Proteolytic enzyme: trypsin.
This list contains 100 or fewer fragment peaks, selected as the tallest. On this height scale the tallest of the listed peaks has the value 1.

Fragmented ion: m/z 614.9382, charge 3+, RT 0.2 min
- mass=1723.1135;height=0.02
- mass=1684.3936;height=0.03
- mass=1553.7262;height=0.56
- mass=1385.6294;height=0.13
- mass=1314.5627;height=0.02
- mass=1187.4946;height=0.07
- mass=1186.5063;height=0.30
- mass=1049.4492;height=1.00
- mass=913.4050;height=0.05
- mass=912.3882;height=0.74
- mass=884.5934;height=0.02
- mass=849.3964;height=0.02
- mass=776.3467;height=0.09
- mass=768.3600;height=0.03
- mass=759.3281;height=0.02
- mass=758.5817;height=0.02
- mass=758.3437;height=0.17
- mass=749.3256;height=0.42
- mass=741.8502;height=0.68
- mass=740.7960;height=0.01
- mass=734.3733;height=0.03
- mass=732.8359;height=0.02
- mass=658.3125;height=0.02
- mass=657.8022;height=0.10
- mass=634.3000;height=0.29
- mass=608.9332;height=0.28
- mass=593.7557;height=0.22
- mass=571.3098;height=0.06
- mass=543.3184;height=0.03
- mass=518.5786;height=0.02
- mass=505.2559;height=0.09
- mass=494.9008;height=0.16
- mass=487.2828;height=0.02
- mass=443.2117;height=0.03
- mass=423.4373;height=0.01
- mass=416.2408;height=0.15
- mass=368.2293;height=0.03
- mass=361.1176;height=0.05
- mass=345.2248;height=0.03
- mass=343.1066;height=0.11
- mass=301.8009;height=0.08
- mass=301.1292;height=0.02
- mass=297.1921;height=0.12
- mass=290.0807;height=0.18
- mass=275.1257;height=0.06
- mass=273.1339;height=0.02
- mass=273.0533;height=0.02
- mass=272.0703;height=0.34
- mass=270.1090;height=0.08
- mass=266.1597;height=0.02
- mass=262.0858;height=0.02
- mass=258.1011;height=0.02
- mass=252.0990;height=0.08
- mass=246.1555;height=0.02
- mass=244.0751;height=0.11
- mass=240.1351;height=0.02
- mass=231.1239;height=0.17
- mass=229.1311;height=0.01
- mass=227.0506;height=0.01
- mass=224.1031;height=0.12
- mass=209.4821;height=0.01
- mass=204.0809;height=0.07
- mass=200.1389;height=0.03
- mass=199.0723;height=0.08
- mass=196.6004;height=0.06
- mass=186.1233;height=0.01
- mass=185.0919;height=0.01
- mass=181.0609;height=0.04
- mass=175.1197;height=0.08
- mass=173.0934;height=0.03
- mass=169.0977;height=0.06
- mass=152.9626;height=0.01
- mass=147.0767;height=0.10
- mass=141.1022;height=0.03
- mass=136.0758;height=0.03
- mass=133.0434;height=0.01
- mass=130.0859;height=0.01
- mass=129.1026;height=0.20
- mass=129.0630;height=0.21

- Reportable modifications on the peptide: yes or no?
  Yes, it bears carbamidomethylation on C2 and carbamidomethylation on C12.

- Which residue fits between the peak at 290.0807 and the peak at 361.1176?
  Observed difference: 71.0369. Matching residue: alanine (A). Residue mass: 71.0371.

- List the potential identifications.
  EC(+57.02)APAKHHYDEC(+57.02)VAR, 0.99

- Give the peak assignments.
  133.0434 [C(cam) immonium] | 136.0758 [Y immonium] | 141.1022 [int AP-CO] | 169.0977 [int AP] | 175.1197 [y1] | 200.1389 [int AK] | 229.1311 [y2-NH3] | 240.1351 [int APA] | 246.1555 [y2] | 262.0858 [a2] | 266.1597 [int KH] | 272.0703 [b2-H2O] | 273.1339 [int HY-CO] | 275.1257 [int HH] | 290.0807 [b2] | 297.1921 [int PAK] | 301.1292 [int HY] | 343.1066 [b3-H2O] | 345.2248 [y3] | 361.1176 [b3] | 368.2293 [int APAK] | 494.9008 [y12^3+] | 505.2559 [y4] | 518.5786 [y13^3+] | 571.3098 [int PAKHH] | 593.7557 [y9^2+] | 608.9332 [prec-H2O^3+] | 634.3000 [y5] | 657.8022 [y10^2+] | 734.3733 [int PAKHHY] | 740.7960 [b12-H2O^2+] | 741.8502 [y12^2+] | 749.3256 [y6] | 768.3600 [y13-H2O^2+] | 776.3467 [b7-H2O] | 912.3882 [y7] | 913.4050 [b8-H2O] | 1049.4492 [y8] | 1186.5063 [y9] | 1385.6294 [y11] | 1553.7262 [y13]